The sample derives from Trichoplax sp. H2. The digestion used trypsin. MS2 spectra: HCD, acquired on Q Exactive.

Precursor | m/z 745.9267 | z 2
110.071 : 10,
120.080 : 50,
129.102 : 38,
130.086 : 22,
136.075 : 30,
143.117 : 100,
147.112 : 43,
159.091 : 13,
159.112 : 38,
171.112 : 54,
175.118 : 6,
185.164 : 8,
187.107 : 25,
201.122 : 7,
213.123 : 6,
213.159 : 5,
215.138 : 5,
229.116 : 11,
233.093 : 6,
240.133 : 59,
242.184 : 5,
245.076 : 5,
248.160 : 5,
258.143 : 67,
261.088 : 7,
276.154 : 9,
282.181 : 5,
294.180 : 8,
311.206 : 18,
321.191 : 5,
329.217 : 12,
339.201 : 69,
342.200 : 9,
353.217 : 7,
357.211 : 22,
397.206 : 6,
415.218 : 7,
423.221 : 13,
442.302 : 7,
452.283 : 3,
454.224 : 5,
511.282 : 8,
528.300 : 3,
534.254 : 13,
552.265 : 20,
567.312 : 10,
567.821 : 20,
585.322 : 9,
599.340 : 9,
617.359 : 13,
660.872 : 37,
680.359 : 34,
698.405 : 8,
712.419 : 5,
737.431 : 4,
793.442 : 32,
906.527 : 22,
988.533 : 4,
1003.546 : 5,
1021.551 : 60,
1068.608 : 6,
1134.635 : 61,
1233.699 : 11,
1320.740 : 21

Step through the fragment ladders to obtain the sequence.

Precursor: m/z 745.9267; charge: 2+; neutral mass: 1489.839 Da.

Series: y; read from: C-terminus; start: water plus a proton (19.018):
y1 147.112: +128.094 = K
y2 276.154: +129.042 = E
y3 423.221: +147.067 = F
y4 552.265: +129.044 = E
y5 680.359: +128.094 = K
y6 793.442: +113.083 = L/I
y7 906.527: +113.085 = L/I
y8 1021.551: +115.024 = D
y9 1134.635: +113.084 = L/I
y10 1233.699: +99.064 = V
y11 1320.740: +87.041 = S
Remainder from the last y ion to MH+: 170.11 = a gap (could be A + V, or G + L/I, in either order)

b ladder, read from the N-terminal end, beginning with a proton (1.007):
b2 171.112: +170.105 = a gap (could be A + V, or G + L/I, in either order)
b3 258.143: +87.031 = S
b4 357.211: +99.068 = V
b6 585.322: +228.111 = a gap (could be D + L/I, or E + V, or M + P, in either order)
b7 698.405: +113.083 = L/I

Reading, N- to C-terminus: [gap 170.105]SVLDLLKEFEK (unresolved stretches are given as masses). Any L could be I.

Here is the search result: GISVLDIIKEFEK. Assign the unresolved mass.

GI weighs 170.106, for the gap of 170.105.
Whole peptide: calculated 1489.839 Da, measured 1489.839.

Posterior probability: 99%
Peaks accounted for:
120.08  Imm-F
129.10  y1-H2O+
130.09  y1-NH3+
143.12  a2+
147.11  y1+
159.11  SV-CO internal
171.11  b2+
185.16  VL-CO internal
187.11  SV internal
201.12  IS internal
213.16  VL internal
229.12  LD internal
240.13  b3-H2O+
242.18  IK internal
258.14  b3+
276.15  y2+
329.22  a4+
339.20  b4-H2O+
342.20  LDI internal
357.21  b4+
415.22  SVLD internal
423.22  y3+
452.28  b5-H2O+
511.28  y8++
534.25  y4-H2O+
552.27  y4+
567.31  b6-H2O+
567.82  y9++
585.32  b6+
599.34  b11-H2O++
617.36  y10++
660.87  y11++
680.36  y5+
698.41  b7+
793.44  y6+
906.53  y7+
1003.55  y8-H2O+
1021.55  y8+
1134.64  y9+
1233.70  y10+
1320.74  y11+